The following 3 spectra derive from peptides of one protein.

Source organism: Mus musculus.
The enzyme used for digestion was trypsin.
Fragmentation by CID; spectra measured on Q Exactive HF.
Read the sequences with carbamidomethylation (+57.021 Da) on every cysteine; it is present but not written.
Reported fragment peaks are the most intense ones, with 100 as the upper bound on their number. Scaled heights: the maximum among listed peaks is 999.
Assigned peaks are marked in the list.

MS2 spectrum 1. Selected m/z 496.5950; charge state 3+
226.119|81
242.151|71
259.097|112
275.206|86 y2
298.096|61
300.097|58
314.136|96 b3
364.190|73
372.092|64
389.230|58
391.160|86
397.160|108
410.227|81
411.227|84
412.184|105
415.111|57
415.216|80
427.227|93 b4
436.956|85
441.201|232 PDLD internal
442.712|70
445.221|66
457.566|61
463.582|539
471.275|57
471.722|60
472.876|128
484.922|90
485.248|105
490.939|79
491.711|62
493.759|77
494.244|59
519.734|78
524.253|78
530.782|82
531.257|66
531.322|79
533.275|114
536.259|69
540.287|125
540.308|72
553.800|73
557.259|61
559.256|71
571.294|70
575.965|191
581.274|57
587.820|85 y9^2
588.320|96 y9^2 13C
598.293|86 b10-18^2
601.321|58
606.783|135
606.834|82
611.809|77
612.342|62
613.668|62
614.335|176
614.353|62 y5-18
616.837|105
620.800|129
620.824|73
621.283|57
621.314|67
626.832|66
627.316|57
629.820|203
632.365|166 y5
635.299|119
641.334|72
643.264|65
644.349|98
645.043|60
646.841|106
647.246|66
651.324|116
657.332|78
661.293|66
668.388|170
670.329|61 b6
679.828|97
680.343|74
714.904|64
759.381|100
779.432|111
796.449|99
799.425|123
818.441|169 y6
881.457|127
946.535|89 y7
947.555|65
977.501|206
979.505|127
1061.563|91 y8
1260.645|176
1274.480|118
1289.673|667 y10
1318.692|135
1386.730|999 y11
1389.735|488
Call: TPDLDKWEDIKK
Probability: 99%

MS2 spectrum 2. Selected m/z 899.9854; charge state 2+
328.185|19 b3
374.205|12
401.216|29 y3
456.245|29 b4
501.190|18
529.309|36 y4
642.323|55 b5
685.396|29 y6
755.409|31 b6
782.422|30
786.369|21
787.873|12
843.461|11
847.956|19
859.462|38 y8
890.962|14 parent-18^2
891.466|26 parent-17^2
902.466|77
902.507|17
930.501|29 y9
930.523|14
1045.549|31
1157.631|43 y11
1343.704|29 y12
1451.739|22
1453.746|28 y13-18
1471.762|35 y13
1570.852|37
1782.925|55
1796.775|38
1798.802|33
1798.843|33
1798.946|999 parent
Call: DIVQWLNASSGVKPER
Probability: 99%

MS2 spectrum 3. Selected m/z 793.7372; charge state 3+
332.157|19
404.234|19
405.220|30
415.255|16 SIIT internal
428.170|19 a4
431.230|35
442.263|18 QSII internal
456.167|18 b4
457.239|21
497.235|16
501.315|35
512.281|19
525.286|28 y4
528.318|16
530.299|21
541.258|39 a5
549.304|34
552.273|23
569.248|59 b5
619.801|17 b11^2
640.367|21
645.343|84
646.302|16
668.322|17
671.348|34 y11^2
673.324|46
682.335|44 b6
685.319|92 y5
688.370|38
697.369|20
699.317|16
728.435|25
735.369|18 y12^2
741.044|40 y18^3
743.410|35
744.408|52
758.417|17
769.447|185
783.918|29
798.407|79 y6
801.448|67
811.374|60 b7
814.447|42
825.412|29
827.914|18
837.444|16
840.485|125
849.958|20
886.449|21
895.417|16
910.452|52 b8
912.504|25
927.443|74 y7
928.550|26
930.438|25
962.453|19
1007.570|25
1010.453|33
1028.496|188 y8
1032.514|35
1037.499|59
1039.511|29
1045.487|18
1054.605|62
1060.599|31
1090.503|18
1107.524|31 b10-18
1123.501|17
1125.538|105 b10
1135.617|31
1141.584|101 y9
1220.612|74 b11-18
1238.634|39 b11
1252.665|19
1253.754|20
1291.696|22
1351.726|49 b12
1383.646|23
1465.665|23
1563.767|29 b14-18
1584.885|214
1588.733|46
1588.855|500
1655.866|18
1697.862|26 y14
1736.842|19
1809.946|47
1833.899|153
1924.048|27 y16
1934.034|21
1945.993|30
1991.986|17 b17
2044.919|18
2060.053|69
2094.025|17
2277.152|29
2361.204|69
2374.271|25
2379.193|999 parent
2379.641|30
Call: TGCHLLEVQSIITELCHNVR
Probability: 99%

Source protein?
Rapamycin-insensitive companion of mTOR (Rictor, Q6QI06).